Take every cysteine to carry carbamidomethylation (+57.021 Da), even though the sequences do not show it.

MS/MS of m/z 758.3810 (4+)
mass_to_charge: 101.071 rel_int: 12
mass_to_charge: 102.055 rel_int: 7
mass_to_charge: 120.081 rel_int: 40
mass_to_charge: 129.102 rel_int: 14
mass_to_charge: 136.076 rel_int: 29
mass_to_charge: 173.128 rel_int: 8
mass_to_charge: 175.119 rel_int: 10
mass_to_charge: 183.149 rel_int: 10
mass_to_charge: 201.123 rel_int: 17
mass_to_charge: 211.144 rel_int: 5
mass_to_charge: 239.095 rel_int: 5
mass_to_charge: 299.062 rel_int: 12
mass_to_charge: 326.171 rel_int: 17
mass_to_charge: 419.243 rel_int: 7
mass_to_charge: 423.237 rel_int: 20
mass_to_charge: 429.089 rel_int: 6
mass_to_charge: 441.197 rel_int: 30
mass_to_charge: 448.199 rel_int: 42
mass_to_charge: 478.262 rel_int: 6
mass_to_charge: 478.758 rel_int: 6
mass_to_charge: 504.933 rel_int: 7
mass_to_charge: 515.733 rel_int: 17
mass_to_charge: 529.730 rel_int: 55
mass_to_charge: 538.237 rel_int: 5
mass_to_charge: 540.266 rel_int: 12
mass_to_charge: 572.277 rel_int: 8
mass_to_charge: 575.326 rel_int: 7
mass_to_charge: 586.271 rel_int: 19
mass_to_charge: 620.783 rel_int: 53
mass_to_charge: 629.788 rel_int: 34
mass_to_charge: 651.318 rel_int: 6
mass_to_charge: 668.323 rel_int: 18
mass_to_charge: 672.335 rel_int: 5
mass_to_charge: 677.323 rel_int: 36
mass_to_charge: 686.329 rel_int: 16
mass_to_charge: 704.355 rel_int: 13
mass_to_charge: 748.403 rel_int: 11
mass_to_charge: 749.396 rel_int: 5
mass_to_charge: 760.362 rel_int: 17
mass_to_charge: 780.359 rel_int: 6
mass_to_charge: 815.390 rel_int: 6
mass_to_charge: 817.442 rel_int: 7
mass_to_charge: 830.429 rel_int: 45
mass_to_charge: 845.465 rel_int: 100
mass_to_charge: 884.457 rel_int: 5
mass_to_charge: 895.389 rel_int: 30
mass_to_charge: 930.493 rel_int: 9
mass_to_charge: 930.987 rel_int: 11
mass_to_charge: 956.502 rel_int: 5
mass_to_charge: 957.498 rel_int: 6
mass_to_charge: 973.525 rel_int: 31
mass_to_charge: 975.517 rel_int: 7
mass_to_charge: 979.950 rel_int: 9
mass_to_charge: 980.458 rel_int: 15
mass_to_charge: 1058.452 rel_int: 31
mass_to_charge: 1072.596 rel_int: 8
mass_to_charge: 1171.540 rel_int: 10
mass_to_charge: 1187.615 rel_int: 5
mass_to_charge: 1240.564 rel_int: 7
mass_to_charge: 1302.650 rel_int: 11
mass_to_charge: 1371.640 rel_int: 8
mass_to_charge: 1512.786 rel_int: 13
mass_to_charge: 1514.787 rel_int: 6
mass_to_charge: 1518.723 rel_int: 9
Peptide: HREDIEDYISLFPLDDVQ(deam)PSKLMRL [probable, 90%]
Modifications: deamidation on Q18
Elemental formula: C135H212N34O43S
Monoisotopic mass: 3029.5168 Da
Precursor error: -7.2 ppm
Matched intensity: 65%
Cleavages seen: 12 of 24
From protein: Mediator of RNA polymerase II transcription subunit 24 (MED24, O75448)
Position in protein: 836-860
Assignments:
mass_to_charge: 101.071 rel_int: 12 assignment: ?
mass_to_charge: 102.055 rel_int: 7 assignment: immonium E
mass_to_charge: 120.081 rel_int: 40 assignment: immonium F
mass_to_charge: 129.102 rel_int: 14 assignment: ?
mass_to_charge: 136.076 rel_int: 29 assignment: immonium Y
mass_to_charge: 173.128 rel_int: 8 assignment: internal IS-CO
mass_to_charge: 175.119 rel_int: 10 assignment: ?
mass_to_charge: 183.149 rel_int: 10 assignment: internal PL-CO
mass_to_charge: 201.123 rel_int: 17 assignment: internal IS
mass_to_charge: 211.144 rel_int: 5 assignment: internal PL
mass_to_charge: 239.095 rel_int: 5 assignment: ?
mass_to_charge: 299.062 rel_int: 12 assignment: ?
mass_to_charge: 326.171 rel_int: 17 assignment: internal PLD
mass_to_charge: 419.243 rel_int: 7 assignment: y3+
mass_to_charge: 423.237 rel_int: 20 assignment: ?
mass_to_charge: 429.089 rel_int: 6 assignment: ?
mass_to_charge: 441.197 rel_int: 30 assignment: internal PLDD
mass_to_charge: 448.199 rel_int: 42 assignment: b7++
mass_to_charge: 478.262 rel_int: 6 assignment: ?
mass_to_charge: 478.758 rel_int: 6 assignment: y8-NH3++
mass_to_charge: 504.933 rel_int: 7 assignment: y13+++
mass_to_charge: 515.733 rel_int: 17 assignment: ?
mass_to_charge: 529.730 rel_int: 55 assignment: b8++
mass_to_charge: 538.237 rel_int: 5 assignment: b4+
mass_to_charge: 540.266 rel_int: 12 assignment: internal PLDDV
mass_to_charge: 572.277 rel_int: 8 assignment: ?
mass_to_charge: 575.326 rel_int: 7 assignment: ?
mass_to_charge: 586.271 rel_int: 19 assignment: b9++
mass_to_charge: 620.783 rel_int: 53 assignment: b10-H2O++
mass_to_charge: 629.788 rel_int: 34 assignment: b10++
mass_to_charge: 651.318 rel_int: 6 assignment: b5+
mass_to_charge: 668.323 rel_int: 18 assignment: ?
mass_to_charge: 672.335 rel_int: 5 assignment: ?
mass_to_charge: 677.323 rel_int: 36 assignment: b11-H2O++
mass_to_charge: 686.329 rel_int: 16 assignment: b11++
mass_to_charge: 704.355 rel_int: 13 assignment: ?
mass_to_charge: 748.403 rel_int: 11 assignment: y13-NH3++
mass_to_charge: 749.396 rel_int: 5 assignment: ?
mass_to_charge: 760.362 rel_int: 17 assignment: ?
mass_to_charge: 780.359 rel_int: 6 assignment: b6+
mass_to_charge: 815.390 rel_int: 6 assignment: ?
mass_to_charge: 817.442 rel_int: 7 assignment: ?
mass_to_charge: 830.429 rel_int: 45 assignment: y14++
mass_to_charge: 845.465 rel_int: 100 assignment: ?
mass_to_charge: 884.457 rel_int: 5 assignment: ?
mass_to_charge: 895.389 rel_int: 30 assignment: b7+
mass_to_charge: 930.493 rel_int: 9 assignment: y16++
mass_to_charge: 930.987 rel_int: 11 assignment: y16++ M+1
mass_to_charge: 956.502 rel_int: 5 assignment: ?
mass_to_charge: 957.498 rel_int: 6 assignment: ?
mass_to_charge: 973.525 rel_int: 31 assignment: ?
mass_to_charge: 975.517 rel_int: 7 assignment: ?
mass_to_charge: 979.950 rel_int: 9 assignment: b16++
mass_to_charge: 980.458 rel_int: 15 assignment: b16++ M+1
mass_to_charge: 1058.452 rel_int: 31 assignment: b8+
mass_to_charge: 1072.596 rel_int: 8 assignment: ?
mass_to_charge: 1171.540 rel_int: 10 assignment: b9+
mass_to_charge: 1187.615 rel_int: 5 assignment: ?
mass_to_charge: 1240.564 rel_int: 7 assignment: b10-H2O+
mass_to_charge: 1302.650 rel_int: 11 assignment: y11+
mass_to_charge: 1371.640 rel_int: 8 assignment: b11+
mass_to_charge: 1512.786 rel_int: 13 assignment: y13+
mass_to_charge: 1514.787 rel_int: 6 assignment: ?
mass_to_charge: 1518.723 rel_int: 9 assignment: b12+

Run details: In terms of species, the sample is from Homo sapiens. Experimental condition: extract: K-GG peptide immunoprecipitation; dose: 10 mg protein input. Fragment ions were generated by HCD.